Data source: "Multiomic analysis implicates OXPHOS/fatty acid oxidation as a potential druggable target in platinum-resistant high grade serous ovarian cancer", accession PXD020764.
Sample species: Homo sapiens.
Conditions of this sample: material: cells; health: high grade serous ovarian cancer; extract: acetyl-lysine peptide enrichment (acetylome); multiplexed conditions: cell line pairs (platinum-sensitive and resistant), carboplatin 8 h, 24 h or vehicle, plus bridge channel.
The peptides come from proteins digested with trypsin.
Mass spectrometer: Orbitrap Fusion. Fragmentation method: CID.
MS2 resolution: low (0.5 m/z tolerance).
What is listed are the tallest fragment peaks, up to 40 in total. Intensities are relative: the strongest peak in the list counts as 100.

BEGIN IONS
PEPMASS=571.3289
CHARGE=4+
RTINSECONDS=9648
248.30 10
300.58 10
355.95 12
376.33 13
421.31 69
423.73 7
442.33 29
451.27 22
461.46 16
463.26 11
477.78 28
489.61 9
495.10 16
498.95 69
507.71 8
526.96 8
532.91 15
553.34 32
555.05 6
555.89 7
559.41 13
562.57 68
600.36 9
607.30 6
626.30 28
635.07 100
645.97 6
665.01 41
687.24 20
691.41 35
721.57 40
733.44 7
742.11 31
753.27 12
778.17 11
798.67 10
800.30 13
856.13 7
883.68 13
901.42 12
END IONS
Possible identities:
  [+229.1629]-DNIDITLQWLIQHSK[+229.1629] (confidence 99%)
Precursor mass error: +1.3 ppm | Intensity explained: 67% | Cleavages seen: 11 of 14 | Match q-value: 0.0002
Assigned peaks:
300.58  y3++
376.33  y1
421.31  y5++
423.73  y8+++
461.46  y9+++
463.26  y2
477.78  y6++
495.10  y10+++
498.95  b7-H2O++
507.71  b7++
532.91  y11+++
600.36  y3
635.07  y8++
665.01  b9++
687.24  b4
691.41  y9++
721.57  b10++
742.11  y10++
778.17  b11++
798.67  y11++
800.30  b5
856.13  y12++
901.42  b6